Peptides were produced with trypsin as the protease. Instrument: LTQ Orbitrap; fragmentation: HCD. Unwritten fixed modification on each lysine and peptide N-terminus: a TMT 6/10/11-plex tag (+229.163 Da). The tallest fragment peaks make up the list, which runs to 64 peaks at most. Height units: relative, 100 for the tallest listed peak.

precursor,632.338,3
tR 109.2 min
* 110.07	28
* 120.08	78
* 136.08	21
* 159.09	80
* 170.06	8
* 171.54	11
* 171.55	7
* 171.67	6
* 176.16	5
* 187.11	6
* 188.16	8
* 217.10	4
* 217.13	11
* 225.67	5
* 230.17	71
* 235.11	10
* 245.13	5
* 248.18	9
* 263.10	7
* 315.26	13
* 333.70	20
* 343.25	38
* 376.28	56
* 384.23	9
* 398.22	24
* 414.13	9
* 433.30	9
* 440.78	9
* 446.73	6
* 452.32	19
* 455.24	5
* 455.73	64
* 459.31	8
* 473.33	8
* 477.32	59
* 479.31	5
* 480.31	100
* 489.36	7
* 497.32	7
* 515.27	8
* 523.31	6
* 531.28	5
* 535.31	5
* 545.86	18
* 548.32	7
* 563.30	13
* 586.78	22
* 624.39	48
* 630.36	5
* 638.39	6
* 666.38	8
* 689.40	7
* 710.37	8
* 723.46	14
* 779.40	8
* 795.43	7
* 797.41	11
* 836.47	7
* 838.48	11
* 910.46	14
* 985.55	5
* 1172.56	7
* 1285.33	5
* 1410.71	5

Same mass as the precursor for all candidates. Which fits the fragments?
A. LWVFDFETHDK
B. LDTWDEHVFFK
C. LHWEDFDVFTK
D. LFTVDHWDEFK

C, that is, LHWEDFDVFTK.

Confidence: good
Peak assignments:
110.07 immonium H
120.08 immonium F
159.09 immonium W
230.17 intact tag
235.11 DF-28 internal
263.10 DF internal
315.26 a1
333.70 b3(2+)
343.25 b1
376.28 y1
398.22 b4(2+)
446.73 b5-18(2+)
452.32 a2
455.73 b5(2+)
459.31 y2-18
477.32 y2
480.31 b2
586.78 b7(2+)
624.39 y3
638.39 a3
666.38 b3
723.46 y4
795.43 b4
838.48 y5
910.46 b5
985.55 y6
1172.56 b7